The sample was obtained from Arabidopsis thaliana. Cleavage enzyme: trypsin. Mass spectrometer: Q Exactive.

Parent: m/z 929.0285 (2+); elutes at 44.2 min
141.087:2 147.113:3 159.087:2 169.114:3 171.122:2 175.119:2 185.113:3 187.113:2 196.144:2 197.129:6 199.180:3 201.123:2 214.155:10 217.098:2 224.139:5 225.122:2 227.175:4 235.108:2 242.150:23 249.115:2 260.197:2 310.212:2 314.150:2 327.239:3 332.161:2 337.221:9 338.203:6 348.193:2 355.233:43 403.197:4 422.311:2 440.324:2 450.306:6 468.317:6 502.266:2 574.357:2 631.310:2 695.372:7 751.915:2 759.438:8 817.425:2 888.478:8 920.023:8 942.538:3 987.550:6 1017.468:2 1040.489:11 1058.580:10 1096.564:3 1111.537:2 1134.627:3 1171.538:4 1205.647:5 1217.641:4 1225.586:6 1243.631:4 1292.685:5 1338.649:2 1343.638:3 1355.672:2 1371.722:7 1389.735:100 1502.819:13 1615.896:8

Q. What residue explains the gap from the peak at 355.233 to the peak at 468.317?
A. The gap amounts to 113.084; the matching residue is leucine or isoleucine (L/I) at residue mass 113.084.

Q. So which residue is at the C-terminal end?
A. K (lysine).

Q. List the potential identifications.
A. {"QLLLPSFAVEGQSNLLK": 0.99}

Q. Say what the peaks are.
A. y1 at 147.113; internal LL-CO at 199.180; a2 at 214.155; internal SF-H2O at 217.098; b2-H2O at 224.139; b2-NH3 at 225.122; internal LL at 227.175; internal SF at 235.108; b2 at 242.150; y2 at 260.197; internal PSF-H2O at 314.150; a3 at 327.239; internal PSF at 332.161; b3-H2O at 337.221; b3-NH3 at 338.203; b3 at 355.233; internal PSFA at 403.197; a4 at 440.324; b4-H2O at 450.306; b4 at 468.317; internal PSFAV at 502.266; y5 at 574.357; internal PSFAVE at 631.310; y13++ at 695.372; y14++ at 751.915; y7 at 759.438; y8 at 888.478; p-H2O++ at 920.023; y9 at 987.550; y10 at 1058.580; y11 at 1205.647; y12 at 1292.685; y13-H2O at 1371.722; y13 at 1389.735; y14 at 1502.819; y15 at 1615.896